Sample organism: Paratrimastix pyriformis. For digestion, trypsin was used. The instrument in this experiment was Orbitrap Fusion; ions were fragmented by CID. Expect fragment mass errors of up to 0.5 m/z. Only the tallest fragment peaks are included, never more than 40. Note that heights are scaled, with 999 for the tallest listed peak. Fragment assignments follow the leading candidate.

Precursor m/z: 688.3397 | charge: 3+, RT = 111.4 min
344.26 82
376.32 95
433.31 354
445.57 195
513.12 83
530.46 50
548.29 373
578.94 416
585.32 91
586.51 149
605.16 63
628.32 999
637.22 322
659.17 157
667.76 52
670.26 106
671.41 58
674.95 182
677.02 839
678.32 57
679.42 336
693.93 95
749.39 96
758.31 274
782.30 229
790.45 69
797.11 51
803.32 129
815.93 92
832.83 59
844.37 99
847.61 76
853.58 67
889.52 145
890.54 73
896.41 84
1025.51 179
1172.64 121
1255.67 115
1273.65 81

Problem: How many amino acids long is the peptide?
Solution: It has 13 residues.

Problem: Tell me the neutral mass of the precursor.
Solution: A neutral mass of 2061.997 Da follows from (m/z − 1.00728) × 3.

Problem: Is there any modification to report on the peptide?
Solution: Yes. On the peptide: a TMT 6/10/11-plex tag on the N-terminus, oxidation on M2 and a TMT 6/10/11-plex tag on K13.

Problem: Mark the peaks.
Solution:
628.32 → b8-H2O++
548.29 → y3
433.31 → y2
637.22 → b8++
758.31 → b10++
1025.51 → b6
1172.64 → b7
1255.67 → b8-H2O
844.37 → b12++
749.39 → b4
376.32 → y1
693.93 → b9++
815.93 → b11++
896.41 → b5
513.12 → b6++
1273.65 → b8
790.45 → y5
530.46 → y3-H2O

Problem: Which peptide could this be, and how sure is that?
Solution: (tmt)-EM(ox)QDFEFTIEDGK(tmt), 99%

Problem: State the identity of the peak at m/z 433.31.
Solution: At m/z 433.31 the ion is y2, which denotes the last 2 residues (GK), charge 1+.

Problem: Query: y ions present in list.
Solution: y1, y2, y3 and y5.